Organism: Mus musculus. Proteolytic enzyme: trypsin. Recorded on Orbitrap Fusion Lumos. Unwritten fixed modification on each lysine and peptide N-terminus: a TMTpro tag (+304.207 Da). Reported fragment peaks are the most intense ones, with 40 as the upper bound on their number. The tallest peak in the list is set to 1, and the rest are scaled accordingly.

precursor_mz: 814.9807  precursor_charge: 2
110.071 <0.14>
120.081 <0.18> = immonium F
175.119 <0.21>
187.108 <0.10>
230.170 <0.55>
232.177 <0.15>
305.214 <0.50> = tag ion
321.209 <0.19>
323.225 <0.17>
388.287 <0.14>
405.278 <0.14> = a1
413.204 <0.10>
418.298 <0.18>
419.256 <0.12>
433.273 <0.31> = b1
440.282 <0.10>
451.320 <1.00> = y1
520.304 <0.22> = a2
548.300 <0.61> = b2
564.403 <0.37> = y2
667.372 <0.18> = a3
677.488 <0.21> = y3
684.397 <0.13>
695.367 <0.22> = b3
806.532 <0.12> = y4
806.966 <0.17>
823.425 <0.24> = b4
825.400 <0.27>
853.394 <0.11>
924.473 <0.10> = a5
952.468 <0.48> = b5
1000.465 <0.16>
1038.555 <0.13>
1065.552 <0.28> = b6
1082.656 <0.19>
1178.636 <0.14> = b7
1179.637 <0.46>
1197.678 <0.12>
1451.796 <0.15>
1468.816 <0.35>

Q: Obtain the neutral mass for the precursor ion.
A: Using (m/z − 1.00728) × 2, the mass is 1627.947 Da.

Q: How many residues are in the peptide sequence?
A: It contains 8 residues.

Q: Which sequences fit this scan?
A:
- QDFQELIK [high, 99%]

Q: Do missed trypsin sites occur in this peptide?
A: Zero missed sites.

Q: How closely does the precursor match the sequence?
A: m/z calculated: 814.9788. Resulting error: +2.3 ppm.

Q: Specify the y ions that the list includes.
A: y1, y2, y3 and y4.